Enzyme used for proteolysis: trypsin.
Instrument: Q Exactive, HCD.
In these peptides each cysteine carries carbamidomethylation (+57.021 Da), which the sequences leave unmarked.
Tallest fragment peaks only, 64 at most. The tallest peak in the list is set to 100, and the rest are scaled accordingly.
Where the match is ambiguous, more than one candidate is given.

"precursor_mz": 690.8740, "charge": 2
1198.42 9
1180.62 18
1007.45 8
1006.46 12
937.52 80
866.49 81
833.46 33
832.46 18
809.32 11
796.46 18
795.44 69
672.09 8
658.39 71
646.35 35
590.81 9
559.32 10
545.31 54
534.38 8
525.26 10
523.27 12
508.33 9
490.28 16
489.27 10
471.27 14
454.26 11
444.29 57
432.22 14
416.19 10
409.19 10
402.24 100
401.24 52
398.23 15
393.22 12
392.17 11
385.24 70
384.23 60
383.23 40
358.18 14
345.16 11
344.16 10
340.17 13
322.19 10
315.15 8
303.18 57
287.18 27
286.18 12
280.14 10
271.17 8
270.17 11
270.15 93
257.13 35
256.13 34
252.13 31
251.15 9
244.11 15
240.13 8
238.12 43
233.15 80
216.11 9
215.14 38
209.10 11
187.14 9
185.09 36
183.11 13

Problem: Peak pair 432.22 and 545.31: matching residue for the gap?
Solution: Peak-to-peak difference 113.09; matches leucine or isoleucine (L/I), residue mass 113.08.

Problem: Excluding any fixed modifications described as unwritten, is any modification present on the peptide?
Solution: None to report.

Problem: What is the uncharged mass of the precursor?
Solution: In daltons, 1379.733, from (m/z − 1.00728) × 2.

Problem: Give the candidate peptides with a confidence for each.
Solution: VTGWAAHIIEQR
Estimated probability: 99%
Runners-up: none close

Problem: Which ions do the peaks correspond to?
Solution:
- y2 +QR, 303.18
- y3 +E, 432.22
- y4 +I, 545.31
- y5 +I, 658.39
- y6 +H, 795.44
- y6^2, 398.23
- y7 +A, 866.49
- y8 +A, 937.52
- y10 +GW, 1180.62
- y10^2, 590.81
- b2-18, 183.11
- b3-18, 240.13
- int(AAH), 280.14
- int(GWA), 315.15
- int(AHI), 322.19
- int(AAHI), 393.22
- int(TGWA), 416.19

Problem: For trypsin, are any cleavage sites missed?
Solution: None were missed.